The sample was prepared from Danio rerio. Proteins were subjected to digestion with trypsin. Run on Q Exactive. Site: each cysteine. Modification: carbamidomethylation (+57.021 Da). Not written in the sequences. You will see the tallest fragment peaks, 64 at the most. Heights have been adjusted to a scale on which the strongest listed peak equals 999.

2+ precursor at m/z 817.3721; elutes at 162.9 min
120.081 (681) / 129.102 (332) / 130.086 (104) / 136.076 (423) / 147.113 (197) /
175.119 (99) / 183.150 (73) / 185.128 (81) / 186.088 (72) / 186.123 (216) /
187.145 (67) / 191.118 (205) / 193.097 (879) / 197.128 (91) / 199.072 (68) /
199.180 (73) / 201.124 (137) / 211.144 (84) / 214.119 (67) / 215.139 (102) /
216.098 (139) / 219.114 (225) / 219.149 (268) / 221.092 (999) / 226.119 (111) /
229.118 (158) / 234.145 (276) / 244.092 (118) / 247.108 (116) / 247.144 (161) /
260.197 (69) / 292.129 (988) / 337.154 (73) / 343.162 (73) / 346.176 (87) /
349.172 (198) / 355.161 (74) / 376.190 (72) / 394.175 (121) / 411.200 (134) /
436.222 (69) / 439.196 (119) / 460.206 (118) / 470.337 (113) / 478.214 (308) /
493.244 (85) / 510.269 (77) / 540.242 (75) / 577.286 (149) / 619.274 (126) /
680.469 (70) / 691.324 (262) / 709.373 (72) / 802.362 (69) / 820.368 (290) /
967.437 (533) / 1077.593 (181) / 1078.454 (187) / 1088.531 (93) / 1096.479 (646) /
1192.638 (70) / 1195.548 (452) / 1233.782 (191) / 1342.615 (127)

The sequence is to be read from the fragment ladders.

The precursor at m/z 817.3721, charge 2+, has a neutral mass of 1632.730 Da.

The y ions, taken from the C-terminus, build up from water plus a proton (19.018):
y1 147.113: +128.095 = K
y2 234.145: +87.032 = S
y3 349.172: +115.027 = D
y4 478.214: +129.042 = E
y5 577.286: +99.072 = V
y6 691.324: +114.038 = N
y7 820.368: +129.044 = E
y8 967.437: +147.069 = F
y9 1096.479: +129.042 = E
y10 1195.548: +99.069 = V
y11 1342.615: +147.067 = F
MH+ minus the last y ion: 291.12 = tentatively Q + Y, order unknown

b-ion ladder, read starting at the N-terminus, from a single proton (1.007):
b2 221.092: +220.085 = tentatively G + Y, order unknown
b3 292.129: +71.037 = A
b4 439.196: +147.067 = F

What the steps support is (220.085 Da)AFVEFENVEDSK; they leave the rest open.

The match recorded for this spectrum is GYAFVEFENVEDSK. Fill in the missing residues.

GY weighs 220.085, for the gap of 220.085.
Its calculated mass is 1632.731 Da, and the precursor gives 1632.730.

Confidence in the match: 0.99
Fragment assignments:
F immonium: 120.081
y1-H2O: 129.102
y1-NH3: 130.086
Y immonium: 136.076
y1: 147.113
int. NV-CO: 186.123
int. AF-CO: 191.118
a2: 193.097
int. VE-CO: 201.124
int. NV: 214.119
int. EN-CO: 216.098
int. AF: 219.114
int. FV-CO: 219.149
b2: 221.092
int. VE: 229.118
y2: 234.145
int. EN: 244.092
int. FV: 247.144
b3: 292.129
int. ENV: 343.162
y3: 349.172
a4: 411.200
b4: 439.196
y4-H2O: 460.206
y4: 478.214
y5: 577.286
y6: 691.324
y7-H2O: 802.362
y7: 820.368
y8: 967.437
y9: 1096.479
y10: 1195.548
y11: 1342.615